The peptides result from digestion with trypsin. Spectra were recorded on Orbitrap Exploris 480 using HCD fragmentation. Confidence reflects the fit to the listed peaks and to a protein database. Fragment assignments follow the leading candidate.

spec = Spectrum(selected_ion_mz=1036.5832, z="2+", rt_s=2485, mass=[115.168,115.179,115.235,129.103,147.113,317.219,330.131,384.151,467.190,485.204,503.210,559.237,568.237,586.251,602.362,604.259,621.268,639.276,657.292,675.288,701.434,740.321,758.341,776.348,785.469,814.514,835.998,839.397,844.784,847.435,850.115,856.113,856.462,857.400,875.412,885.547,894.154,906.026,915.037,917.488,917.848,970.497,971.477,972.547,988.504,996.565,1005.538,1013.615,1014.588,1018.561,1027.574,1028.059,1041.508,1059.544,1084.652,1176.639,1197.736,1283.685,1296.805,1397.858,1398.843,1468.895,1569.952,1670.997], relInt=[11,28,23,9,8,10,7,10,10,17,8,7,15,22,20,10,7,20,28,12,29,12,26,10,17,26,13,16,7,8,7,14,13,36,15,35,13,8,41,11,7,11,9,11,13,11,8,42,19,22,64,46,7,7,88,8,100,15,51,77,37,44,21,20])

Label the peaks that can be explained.
y1 +K	147.11
y3 +GL	317.22
y5 +RE	602.36
y6 +V	701.43
y7 +I	814.51
y8 +A	885.55
y9 +Q	1013.62
y10 +A	1084.65
y11 +L	1197.74
y12 +V	1296.81
y13 +T	1397.86
y14 +A	1468.90
y15 +T	1569.95
y15++	785.47
y16 +T	1671.00
y16++	836.00
y18++ +GT	915.04
y19++ +D	972.55
b6	503.21
b7 +T	604.26
b8 +A	675.29
b9 +T	776.35
b10 +V	875.41
b11 +L	988.50
b12 +A	1059.54
y1-H2O	129.10
y18-H2O++	906.03
b5-H2O	384.15
b6-H2O	485.20
b7-H2O	586.25
b8-H2O	657.29
b9-H2O	758.34
b10-H2O	857.40
b11-H2O	970.50
b12-H2O	1041.51
precursor-H2O++	1027.57
precursor-NH3++	1028.06

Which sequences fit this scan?
AGDGTTTATVLAQAIVREGLK
Est. probability: 0.90

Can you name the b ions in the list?
b6, b7, b8, b9, b10, b11 and b12.